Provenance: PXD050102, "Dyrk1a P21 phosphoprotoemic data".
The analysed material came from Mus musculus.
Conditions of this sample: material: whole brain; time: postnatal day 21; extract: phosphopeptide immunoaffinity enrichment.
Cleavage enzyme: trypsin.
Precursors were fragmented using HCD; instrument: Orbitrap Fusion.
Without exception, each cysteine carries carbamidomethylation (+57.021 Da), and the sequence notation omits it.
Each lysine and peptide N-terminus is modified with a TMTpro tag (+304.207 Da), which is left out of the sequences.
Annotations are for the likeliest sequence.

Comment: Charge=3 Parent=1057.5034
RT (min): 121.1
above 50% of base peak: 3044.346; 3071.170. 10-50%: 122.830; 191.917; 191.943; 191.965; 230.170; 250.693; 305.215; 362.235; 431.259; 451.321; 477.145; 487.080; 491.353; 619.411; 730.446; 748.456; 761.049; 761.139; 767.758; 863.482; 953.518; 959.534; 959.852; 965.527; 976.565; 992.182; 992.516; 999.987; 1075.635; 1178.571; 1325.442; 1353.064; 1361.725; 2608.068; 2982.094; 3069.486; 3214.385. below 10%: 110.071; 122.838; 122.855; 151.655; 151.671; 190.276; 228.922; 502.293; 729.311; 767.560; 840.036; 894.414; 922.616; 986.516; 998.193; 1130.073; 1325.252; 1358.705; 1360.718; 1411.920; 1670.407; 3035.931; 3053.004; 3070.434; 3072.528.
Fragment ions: 451.321 [y1 +K], 619.411 [y3 +PA], 748.456 [y4 +E], 863.482 [y5 +D], 976.565 [y6 +I], 1075.635 [y7 +V], 362.235 [b1 +G], 729.311 [b4 +S[+79.9663]AE], 730.446 [y4-H2O], 959.534 [y6-NH3], 431.259 [b2-H3PO4], 502.293 [b3-H3PO4], 305.215 [cleaved tag]
Call: GS[+79.9663]AEGS[+79.9663]S[+79.9663]DEEGKLVIDEPAK (98%)
Monoisotopic mass: 3169.4692 Da | Bond coverage: 8 of 19 | Protein match: Hepatoma-derived growth factor (Hdgf, P51859) | Residues: 127-146 | Organism: Mus musculus